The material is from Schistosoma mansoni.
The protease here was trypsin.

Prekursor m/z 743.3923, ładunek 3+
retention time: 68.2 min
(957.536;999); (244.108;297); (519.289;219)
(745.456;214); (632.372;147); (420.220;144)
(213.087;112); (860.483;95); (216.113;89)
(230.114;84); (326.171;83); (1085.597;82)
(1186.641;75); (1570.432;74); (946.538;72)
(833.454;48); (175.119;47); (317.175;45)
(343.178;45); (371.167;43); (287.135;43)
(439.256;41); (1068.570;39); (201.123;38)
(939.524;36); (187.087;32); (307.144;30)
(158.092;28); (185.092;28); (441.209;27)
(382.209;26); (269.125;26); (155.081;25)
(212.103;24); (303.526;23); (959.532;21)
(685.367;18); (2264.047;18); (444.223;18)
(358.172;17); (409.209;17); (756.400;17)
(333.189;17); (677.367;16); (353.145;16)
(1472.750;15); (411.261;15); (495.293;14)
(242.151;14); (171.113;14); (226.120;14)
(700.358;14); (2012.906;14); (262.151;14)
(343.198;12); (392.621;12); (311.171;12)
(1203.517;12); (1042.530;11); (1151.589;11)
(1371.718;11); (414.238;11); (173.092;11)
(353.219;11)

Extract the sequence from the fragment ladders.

For precursor m/z 743.3923 and charge 3+: neutral mass 2227.155 Da.

Series: y; read from: C-terminus; start: water plus a proton (19.018):
y1 175.119: +156.101 = R
y2 262.151: +87.032 = S
y3 333.189: +71.038 = A
y4 420.220: +87.031 = S
y5 519.289: +99.069 = V
y6 632.372: +113.083 = L/I
y7 745.456: +113.084 = L/I
y8 860.483: +115.027 = D
y9 957.536: +97.053 = P
y10 1085.597: +128.061 = Q
y11 1186.641: +101.044 = T
y13 1371.718: +185.077 = a gap consistent with A + N, or G + Q
Step from the last y ion to MH+: 856.44 = a stretch of undetermined residues

From the N-terminus, the b series, with one proton (1.007) as its origin:
b2 244.108: +243.101 = a gap consistent with D + Q, or E + N, or G + W
b3 343.178: +99.070 = V
b4 444.223: +101.045 = T
b6 685.367: +241.144 = a gap consistent with L/I + Q
b7 756.400: +71.033 = A
b(n) 1042.530: +286.130 = a stretch of undetermined residues

Joining the ladders at b 756.400 and y 1371.718: 101.05 = T

Putting the steps together: <gap 243.101>VT<gap 241.144>AT<gap 185.077>TQPDLLVSASR. This is not a full sequence. Read L as L or I.

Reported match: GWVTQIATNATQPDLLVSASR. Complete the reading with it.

243.101 Da is GW, whose residues add up to 243.101.
241.144 Da is QI, whose residues add up to 241.143.
185.077 Da is NA, whose residues add up to 185.080.
Calculated mass 2227.160 Da; observed 2227.155 Da.

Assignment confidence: very strong, 99%
Explained peaks: 155.081 [internal AT-H2O] | 158.092 [y1-NH3] | 173.092 [internal AT] | 175.119 [y1] | 185.092 [internal PD-CO] | 201.123 [internal VT] | 212.103 [internal TQ-H2O] | 213.087 [internal PD] | 216.113 [a2] | 226.120 [internal QP] | 230.114 [internal TQ] | 242.151 [internal QI] | 244.108 [b2] | 262.151 [y2] | 269.125 [internal ATN-H2O] | 287.135 [internal ATN] | 326.171 [internal PDL] | 333.189 [y3] | 343.178 [b3] | 343.198 [internal TQI] | 358.172 [internal ATNA] | 414.238 [internal TQIA] | 420.220 [y4] | 439.256 [internal PDLL] | 444.223 [b4] | 519.289 [y5] | 632.372 [y6] | 685.367 [b6] | 745.456 [y7] | 756.400 [b7] | 860.483 [y8] | 939.524 [y9-H2O] | 957.536 [y9] | 1042.530 [b10] | 1068.570 [y10-NH3] | 1085.597 [y10] | 1186.641 [y11] | 1371.718 [y13]